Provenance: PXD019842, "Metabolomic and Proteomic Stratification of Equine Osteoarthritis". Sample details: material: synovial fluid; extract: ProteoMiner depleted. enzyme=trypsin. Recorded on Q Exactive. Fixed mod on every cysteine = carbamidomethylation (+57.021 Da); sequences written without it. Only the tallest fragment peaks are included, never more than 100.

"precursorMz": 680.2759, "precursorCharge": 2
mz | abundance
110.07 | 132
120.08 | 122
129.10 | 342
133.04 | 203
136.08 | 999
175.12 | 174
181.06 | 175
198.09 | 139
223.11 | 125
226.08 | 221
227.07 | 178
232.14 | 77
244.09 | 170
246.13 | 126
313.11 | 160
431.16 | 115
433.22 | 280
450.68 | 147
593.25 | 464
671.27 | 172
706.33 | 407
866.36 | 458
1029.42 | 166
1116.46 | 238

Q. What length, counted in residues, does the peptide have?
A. It has 11 residues.

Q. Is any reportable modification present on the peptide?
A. No, nothing to report.

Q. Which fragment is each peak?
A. y1 +R 175.12, y2 +G 232.14, y4 +SN 433.22, y5 +C 593.25, y6 +L 706.33, y7 +C 866.36, y8 +Y 1029.42, y9 +S 1116.46, b2 +QD 244.09, b2-H2O 226.08, b2-NH3 227.07, b3-H2O 313.11, parent-H2O++ 671.27, imm(C(cam)) 133.04, imm(Y) 136.08

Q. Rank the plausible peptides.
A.
  QDSYCLCSNGR (0.99)

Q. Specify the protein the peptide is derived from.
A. Alpha-2-macroglobulin (A2M, F6QAD8), residues 838 to 848.

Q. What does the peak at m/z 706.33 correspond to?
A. It is y6 at m/z 706.33: the last 6 residues (LCSNGR), charge 1+.

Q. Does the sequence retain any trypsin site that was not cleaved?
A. There are none.